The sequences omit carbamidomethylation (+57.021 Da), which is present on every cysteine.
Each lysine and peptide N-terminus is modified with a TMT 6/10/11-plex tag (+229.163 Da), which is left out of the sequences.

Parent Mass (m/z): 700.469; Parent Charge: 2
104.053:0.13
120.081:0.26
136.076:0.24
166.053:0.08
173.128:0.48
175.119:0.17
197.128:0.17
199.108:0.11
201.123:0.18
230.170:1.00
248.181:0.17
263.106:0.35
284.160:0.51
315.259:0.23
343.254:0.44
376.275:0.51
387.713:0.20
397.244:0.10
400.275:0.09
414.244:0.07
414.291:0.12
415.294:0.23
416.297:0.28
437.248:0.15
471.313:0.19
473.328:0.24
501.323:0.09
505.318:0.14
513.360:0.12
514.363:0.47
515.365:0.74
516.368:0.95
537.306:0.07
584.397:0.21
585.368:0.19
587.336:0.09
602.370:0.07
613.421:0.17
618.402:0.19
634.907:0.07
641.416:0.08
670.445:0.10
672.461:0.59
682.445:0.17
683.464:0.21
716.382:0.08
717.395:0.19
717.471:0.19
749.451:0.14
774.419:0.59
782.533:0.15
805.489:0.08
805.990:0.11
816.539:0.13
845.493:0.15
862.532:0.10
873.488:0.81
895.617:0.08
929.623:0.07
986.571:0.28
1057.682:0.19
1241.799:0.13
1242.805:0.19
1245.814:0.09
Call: IGALVVLEK, almost certain
Formula: C60[13C]8H120N12[15N]2O16
Matched intensity: 27%
From protein: Diadenylate cyclase (dacA, A0A6P1ZIA3)
Position in protein: 124-132
Species: Oceanidesulfovibrio marinus
Observed mass: 1398.923 Da
Stretches of unproven order: none
Assignments:
104.053:0.13 ?
120.081:0.26 ?
136.076:0.24 ?
166.053:0.08 ?
173.128:0.48 ?
175.119:0.17 ?
197.128:0.17 ?
199.108:0.11 ?
201.123:0.18 ?
230.170:1.00 tag ion
248.181:0.17 ?
263.106:0.35 ?
284.160:0.51 ?
315.259:0.23 a(1)
343.254:0.44 b(1)
376.275:0.51 y(1)
387.713:0.20 ?
397.244:0.10 ?
400.275:0.09 b(2)
414.244:0.07 ?
414.291:0.12 ?
415.294:0.23 ?
416.297:0.28 ?
437.248:0.15 ?
471.313:0.19 b(3)
473.328:0.24 ?
501.323:0.09 ?
505.318:0.14 y(2)
513.360:0.12 ?
514.363:0.47 ?
515.365:0.74 ?
516.368:0.95 ?
537.306:0.07 ?
584.397:0.21 b(4)
585.368:0.19 ?
587.336:0.09 ?
602.370:0.07 ?
613.421:0.17 ?
618.402:0.19 y(3)
634.907:0.07 ?
641.416:0.08 ?
670.445:0.10 ?
672.461:0.59 ?
682.445:0.17 ?
683.464:0.21 b(5)
716.382:0.08 ?
717.395:0.19 ?
717.471:0.19 y(4)
749.451:0.14 ?
774.419:0.59 ?
782.533:0.15 b(6)
805.489:0.08 ?
805.990:0.11 ?
816.539:0.13 y(5)
845.493:0.15 ?
862.532:0.10 ?
873.488:0.81 ?
895.617:0.08 b(7)
929.623:0.07 y(6)
986.571:0.28 ?
1057.682:0.19 y(8)
1241.799:0.13 ?
1242.805:0.19 ?
1245.814:0.09 ?

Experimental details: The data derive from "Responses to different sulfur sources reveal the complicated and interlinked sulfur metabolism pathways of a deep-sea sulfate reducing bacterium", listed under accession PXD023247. Material from Oceanidesulfovibrio marinus was analysed. Enzyme: trypsin. Run on Q Exactive Plus, fragmented with HCD.